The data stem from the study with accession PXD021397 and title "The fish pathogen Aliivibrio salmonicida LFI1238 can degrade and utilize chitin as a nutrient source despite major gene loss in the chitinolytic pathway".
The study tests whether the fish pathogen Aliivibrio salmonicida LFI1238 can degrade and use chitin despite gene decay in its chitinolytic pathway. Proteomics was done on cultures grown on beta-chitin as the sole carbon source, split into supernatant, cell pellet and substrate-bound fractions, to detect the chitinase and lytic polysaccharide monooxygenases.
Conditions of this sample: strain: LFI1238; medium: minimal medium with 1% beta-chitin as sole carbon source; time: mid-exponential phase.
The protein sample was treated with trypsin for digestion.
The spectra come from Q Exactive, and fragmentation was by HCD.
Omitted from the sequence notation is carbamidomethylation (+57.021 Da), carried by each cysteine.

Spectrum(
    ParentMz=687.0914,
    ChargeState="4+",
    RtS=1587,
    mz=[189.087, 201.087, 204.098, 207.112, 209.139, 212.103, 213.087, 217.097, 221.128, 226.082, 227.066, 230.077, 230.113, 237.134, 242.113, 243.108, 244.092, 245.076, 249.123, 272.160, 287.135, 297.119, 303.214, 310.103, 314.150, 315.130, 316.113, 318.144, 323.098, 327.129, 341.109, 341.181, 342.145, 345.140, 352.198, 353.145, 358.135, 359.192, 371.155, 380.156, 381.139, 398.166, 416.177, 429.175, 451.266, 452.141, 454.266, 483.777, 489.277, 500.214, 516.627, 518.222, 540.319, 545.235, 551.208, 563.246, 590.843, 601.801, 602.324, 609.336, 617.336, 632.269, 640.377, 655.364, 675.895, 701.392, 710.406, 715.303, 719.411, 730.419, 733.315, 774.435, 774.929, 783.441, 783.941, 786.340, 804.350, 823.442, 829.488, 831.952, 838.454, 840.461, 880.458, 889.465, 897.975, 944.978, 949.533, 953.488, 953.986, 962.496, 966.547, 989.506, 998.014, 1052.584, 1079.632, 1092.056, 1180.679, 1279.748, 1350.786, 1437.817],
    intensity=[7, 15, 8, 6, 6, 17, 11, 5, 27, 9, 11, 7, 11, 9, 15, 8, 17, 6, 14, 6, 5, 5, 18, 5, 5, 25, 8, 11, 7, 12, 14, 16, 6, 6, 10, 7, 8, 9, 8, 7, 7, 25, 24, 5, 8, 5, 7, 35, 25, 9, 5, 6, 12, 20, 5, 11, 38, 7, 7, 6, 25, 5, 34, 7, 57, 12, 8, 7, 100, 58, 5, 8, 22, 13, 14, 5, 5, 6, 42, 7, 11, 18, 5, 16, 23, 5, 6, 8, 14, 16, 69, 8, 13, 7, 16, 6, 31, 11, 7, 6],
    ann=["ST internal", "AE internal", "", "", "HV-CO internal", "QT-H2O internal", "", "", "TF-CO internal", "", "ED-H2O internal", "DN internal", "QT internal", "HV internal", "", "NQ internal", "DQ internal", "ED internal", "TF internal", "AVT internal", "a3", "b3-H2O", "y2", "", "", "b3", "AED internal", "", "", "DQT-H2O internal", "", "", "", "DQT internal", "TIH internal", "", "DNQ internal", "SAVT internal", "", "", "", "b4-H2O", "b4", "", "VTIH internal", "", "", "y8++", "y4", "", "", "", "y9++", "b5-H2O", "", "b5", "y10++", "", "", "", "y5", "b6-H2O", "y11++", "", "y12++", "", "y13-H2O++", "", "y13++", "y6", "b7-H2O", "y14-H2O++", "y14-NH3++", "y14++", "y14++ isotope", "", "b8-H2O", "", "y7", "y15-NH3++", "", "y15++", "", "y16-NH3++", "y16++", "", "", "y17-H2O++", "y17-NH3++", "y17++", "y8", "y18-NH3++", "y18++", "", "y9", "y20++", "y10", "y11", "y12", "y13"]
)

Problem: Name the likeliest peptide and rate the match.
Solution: ADQTFSTAEDNQSAVTIHVLQGERK [confident, 99%]